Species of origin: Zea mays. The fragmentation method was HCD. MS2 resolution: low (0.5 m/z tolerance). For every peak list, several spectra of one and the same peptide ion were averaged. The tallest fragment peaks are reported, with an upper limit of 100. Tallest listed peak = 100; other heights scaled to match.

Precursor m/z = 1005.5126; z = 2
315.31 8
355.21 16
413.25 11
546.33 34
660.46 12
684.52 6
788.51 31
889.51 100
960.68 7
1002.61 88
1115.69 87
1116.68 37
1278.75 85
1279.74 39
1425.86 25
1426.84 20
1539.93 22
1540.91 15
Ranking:
1. LVEENFYLITELGEQGR (99%)
Modified residues: none | Monoisotopic mass: 2009.0106 Da | Explained intensity: 91% | Order not fixed by the main ion series: L1-E4, E11-L12, G13-R17
Labelled peaks:
| m/z | ion |
|---|---|
| 546.33 | y(5) |
| 788.51 | y(7) |
| 889.51 | y(8) |
| 1002.61 | y(9) |
| 1115.69 | y(10) |
| 1278.75 | y(11) |
| 1425.86 | y(12) |
| 1539.93 | y(13) |
| 1116.68 | y(10) M+1 |
| 1279.74 | y(11) M+1 |
| 1426.84 | y(12) M+1 |
| 1540.91 | y(13) M+1 |